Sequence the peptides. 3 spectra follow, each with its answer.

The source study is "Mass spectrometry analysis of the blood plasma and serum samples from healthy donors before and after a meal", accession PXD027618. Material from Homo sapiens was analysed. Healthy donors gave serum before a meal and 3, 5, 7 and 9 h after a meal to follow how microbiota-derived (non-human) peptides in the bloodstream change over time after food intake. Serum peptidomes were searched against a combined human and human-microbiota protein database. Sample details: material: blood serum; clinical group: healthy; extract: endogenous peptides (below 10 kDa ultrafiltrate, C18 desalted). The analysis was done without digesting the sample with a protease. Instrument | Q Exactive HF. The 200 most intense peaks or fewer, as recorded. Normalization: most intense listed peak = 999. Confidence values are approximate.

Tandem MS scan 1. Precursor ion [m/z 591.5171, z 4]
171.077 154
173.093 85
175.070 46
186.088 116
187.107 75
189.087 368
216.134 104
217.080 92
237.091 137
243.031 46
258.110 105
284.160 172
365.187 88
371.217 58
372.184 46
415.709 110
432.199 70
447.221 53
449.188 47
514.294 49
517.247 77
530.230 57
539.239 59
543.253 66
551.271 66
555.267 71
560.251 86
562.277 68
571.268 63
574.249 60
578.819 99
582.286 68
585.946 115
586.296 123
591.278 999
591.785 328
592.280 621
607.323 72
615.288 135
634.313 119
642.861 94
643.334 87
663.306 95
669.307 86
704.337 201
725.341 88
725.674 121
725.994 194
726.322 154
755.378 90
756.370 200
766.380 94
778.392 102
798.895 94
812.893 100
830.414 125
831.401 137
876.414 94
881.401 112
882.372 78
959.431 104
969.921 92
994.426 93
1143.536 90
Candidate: TSSTSYNRGDSTFESKSYKM[Oxidation]A, fairly confident, 90%
Monoisotopic mass: 2362.0383 Da; Mass error: +0.4 ppm; Share of listed intensity explained: 19%; Taxon: Homo sapiens
Fragment ions:
189.087: b2
171.077: b2-H2O
237.091: y2
615.288: y5
830.414: y7
415.709: y7²⁺
258.110: b3-H2O
959.431: y8
365.187: y3
173.093: y2-CH4SO
432.199: y11³⁺
372.184: y6²⁺

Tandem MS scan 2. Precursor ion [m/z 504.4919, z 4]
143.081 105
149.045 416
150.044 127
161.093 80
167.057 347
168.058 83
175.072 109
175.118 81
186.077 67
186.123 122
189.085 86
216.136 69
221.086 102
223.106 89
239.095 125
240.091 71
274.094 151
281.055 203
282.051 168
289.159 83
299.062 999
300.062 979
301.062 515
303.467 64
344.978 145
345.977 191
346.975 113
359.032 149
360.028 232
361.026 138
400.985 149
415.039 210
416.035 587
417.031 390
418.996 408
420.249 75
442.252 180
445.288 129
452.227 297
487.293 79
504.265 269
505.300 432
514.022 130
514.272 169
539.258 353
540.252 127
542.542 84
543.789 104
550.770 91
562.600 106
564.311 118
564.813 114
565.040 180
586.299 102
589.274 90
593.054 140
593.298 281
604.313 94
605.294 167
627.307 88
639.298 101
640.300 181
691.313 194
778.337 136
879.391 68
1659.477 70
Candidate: GKSSSYSKQFTSSTSYNR, fairly confident, 90%
Monoisotopic mass: 2013.9392 Da; Mass error: -0.3 ppm; Share of listed intensity explained: 10%; Taxon: Homo sapiens
Fragment ions:
539.258: y4
452.227: y3
640.300: y5
186.123: b2
550.770: b10²⁺
289.159: y2
175.118: y1

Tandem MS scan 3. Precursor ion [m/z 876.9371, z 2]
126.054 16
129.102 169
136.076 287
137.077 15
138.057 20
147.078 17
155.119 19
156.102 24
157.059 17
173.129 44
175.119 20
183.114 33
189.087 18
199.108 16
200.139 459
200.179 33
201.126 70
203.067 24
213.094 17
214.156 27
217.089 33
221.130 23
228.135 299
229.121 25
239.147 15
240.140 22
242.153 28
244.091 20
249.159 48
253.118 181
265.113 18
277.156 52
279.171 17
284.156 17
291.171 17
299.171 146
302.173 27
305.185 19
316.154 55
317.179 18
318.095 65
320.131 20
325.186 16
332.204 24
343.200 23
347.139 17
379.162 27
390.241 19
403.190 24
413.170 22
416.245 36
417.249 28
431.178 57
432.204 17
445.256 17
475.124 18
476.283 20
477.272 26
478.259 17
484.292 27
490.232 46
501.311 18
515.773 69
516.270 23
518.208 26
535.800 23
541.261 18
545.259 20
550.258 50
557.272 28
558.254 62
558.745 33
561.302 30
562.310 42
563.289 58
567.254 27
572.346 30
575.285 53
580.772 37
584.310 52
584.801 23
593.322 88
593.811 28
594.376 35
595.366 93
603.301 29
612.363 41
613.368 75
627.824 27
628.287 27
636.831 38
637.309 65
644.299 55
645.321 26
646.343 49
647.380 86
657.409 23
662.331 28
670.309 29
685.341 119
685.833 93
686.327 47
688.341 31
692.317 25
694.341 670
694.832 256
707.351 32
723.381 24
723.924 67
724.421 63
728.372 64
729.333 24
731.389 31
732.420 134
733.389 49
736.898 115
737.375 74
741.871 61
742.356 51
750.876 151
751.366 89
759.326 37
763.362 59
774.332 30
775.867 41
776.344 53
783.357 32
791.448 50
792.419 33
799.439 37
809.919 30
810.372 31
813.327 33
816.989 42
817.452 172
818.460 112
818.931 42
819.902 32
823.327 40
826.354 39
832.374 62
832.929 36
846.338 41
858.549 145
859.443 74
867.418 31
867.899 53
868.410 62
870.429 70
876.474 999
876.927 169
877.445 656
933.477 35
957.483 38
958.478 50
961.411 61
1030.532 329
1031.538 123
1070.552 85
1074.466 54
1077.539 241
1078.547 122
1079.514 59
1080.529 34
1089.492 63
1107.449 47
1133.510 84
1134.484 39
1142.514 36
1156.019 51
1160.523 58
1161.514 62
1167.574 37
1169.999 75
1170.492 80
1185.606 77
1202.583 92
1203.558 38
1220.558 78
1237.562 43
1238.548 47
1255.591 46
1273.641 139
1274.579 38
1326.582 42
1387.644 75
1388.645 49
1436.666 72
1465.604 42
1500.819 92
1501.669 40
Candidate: NLAKGKEESLDSDLYA, confident, 99%
Monoisotopic mass: 1751.8578 Da; Mass error: +1.1 ppm; Share of listed intensity explained: 28%; Taxon: Homo sapiens
Fragment ions:
694.341: b13²⁺
200.139: a2
228.135: b2
136.076: immonium Y
253.118: y2
876.927: prec²⁺
750.876: b14²⁺
299.171: b3
685.341: b13-H2O²⁺
685.833: b13-NH3²⁺
595.366: b6-NH3
1185.606: b11
1387.644: b13
1436.666: y13-H2O
868.410: prec-NH3²⁺
741.871: b14-H2O²⁺
763.362: y14²⁺
431.178: internal LDSD
584.310: b11-H2O²⁺
742.356: b14-NH3²⁺
550.258: y5-H2O
1388.645: b13 iso1
1255.591: b12-NH3
1326.582: y12
636.831: b12²⁺
957.483: b9
1167.574: b11-H2O
594.376: b6-H2O
819.902: y15²⁺
484.292: b5
627.824: b12-H2O²⁺
535.800: b10²⁺
584.801: b11-NH3²⁺